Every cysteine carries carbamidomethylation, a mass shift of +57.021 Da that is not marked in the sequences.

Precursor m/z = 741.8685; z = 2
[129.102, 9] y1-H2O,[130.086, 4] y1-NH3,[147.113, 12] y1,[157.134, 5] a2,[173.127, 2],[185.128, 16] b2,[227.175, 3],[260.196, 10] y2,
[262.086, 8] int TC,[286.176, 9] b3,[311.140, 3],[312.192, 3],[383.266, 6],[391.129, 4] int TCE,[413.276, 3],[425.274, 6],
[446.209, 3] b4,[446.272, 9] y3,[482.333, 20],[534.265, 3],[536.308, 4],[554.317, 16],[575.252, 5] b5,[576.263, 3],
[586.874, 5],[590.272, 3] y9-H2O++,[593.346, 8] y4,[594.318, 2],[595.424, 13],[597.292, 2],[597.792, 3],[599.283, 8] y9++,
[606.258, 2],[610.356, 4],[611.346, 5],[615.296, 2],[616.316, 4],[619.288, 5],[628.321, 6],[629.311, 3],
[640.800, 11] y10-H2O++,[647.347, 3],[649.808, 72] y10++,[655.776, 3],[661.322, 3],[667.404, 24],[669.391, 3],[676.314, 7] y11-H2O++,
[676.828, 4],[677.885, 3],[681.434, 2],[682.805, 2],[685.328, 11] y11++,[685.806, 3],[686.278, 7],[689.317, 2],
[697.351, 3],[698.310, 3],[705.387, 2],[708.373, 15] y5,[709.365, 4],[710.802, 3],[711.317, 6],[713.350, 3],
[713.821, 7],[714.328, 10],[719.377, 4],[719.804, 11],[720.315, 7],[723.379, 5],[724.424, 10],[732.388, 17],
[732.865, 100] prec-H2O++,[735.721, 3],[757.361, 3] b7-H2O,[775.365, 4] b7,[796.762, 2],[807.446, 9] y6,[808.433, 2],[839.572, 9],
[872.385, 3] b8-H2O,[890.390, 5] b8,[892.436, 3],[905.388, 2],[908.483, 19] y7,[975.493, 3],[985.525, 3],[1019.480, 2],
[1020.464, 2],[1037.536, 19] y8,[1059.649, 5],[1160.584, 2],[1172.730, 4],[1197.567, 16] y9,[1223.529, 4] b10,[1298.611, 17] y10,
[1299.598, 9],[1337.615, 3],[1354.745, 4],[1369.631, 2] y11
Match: LATCETVDFWLK (99%)
Modified residues: only the fixed ones
Formula: C68H103N15O20S
Calculated monoisotopic mass: 1481.7225 Da
Share of listed intensity explained: 56%
Cleavages seen: 11 of 11
Precursor neutral mass: 1481.722 Da

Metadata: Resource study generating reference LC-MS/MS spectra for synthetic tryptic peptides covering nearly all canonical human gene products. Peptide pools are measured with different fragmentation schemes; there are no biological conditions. The sample: run type: standard. Method used for fragmentation: HCD. Material: synthetic peptides.